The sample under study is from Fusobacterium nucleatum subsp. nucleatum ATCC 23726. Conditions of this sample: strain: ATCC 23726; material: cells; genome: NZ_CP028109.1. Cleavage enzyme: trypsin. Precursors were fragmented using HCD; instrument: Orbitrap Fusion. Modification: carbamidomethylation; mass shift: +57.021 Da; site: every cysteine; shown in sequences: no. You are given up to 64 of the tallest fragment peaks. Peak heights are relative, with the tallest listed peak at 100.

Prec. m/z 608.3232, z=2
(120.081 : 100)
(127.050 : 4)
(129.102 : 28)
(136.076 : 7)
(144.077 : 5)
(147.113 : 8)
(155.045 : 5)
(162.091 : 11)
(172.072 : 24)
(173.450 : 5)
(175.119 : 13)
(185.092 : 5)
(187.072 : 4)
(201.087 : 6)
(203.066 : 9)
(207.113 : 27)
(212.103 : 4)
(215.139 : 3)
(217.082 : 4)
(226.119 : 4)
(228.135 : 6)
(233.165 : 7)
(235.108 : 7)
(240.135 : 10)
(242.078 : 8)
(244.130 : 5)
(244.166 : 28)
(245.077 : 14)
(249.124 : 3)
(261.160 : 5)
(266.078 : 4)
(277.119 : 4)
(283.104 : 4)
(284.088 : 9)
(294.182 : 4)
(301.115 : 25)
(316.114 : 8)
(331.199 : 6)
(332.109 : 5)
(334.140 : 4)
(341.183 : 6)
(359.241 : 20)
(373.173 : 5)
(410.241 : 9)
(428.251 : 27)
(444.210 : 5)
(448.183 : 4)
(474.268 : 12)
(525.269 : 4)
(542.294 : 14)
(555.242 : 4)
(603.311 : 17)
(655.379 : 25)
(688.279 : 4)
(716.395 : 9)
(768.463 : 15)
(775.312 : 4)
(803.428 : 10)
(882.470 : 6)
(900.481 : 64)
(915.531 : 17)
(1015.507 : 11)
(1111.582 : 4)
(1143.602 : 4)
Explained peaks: {"y1 +K": 147.113, "y2 +P": 244.166, "y3 +S": 331.199, "y4 +P": 428.251, "y5 +N": 542.294, "y6 +L": 655.379, "y7 +I": 768.463, "y8 +F": 915.531, "b2 +NG": 172.072, "b3 +E": 301.115, "b4 +F": 448.183, "y1-18": 129.102, "y4-18": 410.241, "y5-17": 525.269, "b2-17": 155.045, "b3-18": 283.104, "b3-17": 284.088, "a2": 144.077, "internal-PS": 185.092, "internal-GE": 187.072, "internal-NP": 212.103, "internal-LN": 228.135, "internal-FI-28": 233.165, "internal-EF-28": 249.124, "internal-FI": 261.160, "internal-EF": 277.119, "internal-GEF": 334.140, "Imm-F": 120.081}
Best candidate: NGEFILNPSPK 0.99
Modified residues: none | Molecular formula: C55H86N14O17 | Calculated mass: 1214.6295 Da | Mass error: +1.9 ppm | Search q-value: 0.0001 | Protein: Polyribonucleotide nucleotidyltransferase (pnp, Q8RIA1) | Protein's organism: Fusobacterium nucleatum | Residues the ladder does not order: N1-G2
Apparently also in the isolation window: FSDEAEKDPSLEDLAR (3+, m/z 607.96): y1 175.119, b2 235.108, y3 359.241, y4 474.268, y5 603.311, y6 716.395, y7 803.428, y8 900.481, y9 1015.507, y10 1143.602